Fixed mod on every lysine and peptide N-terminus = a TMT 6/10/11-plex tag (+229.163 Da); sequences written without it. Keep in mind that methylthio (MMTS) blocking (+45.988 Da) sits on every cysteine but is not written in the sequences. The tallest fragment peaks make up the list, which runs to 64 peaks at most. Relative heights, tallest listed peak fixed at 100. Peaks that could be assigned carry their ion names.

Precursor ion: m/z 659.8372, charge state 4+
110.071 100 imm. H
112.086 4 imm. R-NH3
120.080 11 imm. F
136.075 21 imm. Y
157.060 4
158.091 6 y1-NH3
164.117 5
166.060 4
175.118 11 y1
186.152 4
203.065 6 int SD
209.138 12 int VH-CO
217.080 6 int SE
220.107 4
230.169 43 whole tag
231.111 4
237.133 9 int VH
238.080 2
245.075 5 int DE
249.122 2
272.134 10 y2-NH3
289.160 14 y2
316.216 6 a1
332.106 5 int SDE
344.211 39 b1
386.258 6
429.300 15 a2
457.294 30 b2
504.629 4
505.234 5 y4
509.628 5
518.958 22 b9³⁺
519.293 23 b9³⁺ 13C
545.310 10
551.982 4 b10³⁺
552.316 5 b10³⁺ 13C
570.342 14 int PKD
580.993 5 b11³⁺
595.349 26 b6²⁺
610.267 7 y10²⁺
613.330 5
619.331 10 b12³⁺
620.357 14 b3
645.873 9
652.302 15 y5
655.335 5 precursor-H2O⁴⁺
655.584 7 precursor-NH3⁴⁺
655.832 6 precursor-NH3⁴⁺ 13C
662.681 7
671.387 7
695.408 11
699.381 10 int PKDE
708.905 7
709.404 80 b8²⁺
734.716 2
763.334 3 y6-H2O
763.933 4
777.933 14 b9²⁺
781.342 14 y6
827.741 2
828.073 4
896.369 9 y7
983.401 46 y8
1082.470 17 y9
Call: NIYPKDEVHVSDEFSENR [99%]
Formula: C110[13C]8H180N28[15N]2O38; Monoisotopic mass: 2635.3284 Da; Cleavages seen: 13 of 17; Protein: Reticulon-4 (Rtn4, Q9JK11); Position in protein: 896-913; Precursor neutral mass: 2635.320 Da

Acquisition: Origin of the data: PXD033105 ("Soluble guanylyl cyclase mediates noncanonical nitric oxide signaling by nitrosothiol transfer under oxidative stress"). The study's record names Mus musculus and Rattus norvegicus. Enzyme: trypsin. Recorded on Q Exactive HF.